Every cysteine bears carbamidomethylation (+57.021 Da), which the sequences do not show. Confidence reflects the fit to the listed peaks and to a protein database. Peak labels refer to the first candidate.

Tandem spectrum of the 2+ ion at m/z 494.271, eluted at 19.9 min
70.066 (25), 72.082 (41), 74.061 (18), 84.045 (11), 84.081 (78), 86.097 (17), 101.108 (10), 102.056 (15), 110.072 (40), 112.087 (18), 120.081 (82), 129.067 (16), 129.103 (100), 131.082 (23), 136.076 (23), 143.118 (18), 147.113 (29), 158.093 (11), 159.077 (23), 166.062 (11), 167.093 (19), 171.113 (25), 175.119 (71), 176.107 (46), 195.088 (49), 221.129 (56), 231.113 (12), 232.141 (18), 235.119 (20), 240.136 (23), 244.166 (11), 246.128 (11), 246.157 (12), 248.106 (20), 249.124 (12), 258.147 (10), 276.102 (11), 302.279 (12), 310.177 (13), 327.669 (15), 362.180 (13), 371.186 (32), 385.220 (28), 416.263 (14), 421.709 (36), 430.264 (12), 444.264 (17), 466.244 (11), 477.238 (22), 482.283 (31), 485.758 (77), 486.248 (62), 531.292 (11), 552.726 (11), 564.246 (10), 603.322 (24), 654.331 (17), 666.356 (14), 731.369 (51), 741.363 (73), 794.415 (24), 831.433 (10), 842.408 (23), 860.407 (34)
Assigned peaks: 175.119 (y1+), 603.322 (y5+), 831.433 (y7+), 385.220 (b3+), 158.093 (y1-NH3+), 486.248 (y4-H2O+), 485.758 (parent-NH3++), 72.082 (immonium V), 84.045 (immonium Q-NH3), 86.097 (immonium L/I), 112.087 (immonium R-NH3)
Match: RLDVQSNR
Estimated confidence: 0.90
Alternative assignments: n/a
Calculated mass: 986.5257 Da
Intensity explained: 21%
Bonds covered: 3 of 7
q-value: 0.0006
Taxon: Ectocarpus siliculosus
Observed mass: 986.527 Da
Order not shown by the fragments: L2-D3, V4-N7
Probably mixed in: FTSGDHVAR [z=2] - 246.157 (y2+), 249.124 (b2+), 482.283 (y4+), 654.331 (y6+), 741.363 (y7+), 842.408 (y8+)

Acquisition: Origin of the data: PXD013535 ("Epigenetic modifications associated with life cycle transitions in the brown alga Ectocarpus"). Taxon: Ectocarpus siliculosus. Recorded for this sample: strain: Ec32; material: histones from isolated nuclei; extract: acid-extracted histones, SDS-PAGE gel band, protease digest. enzyme=trypsin. Instrument used: Q Exactive HF-X. Fragmentation used: HCD.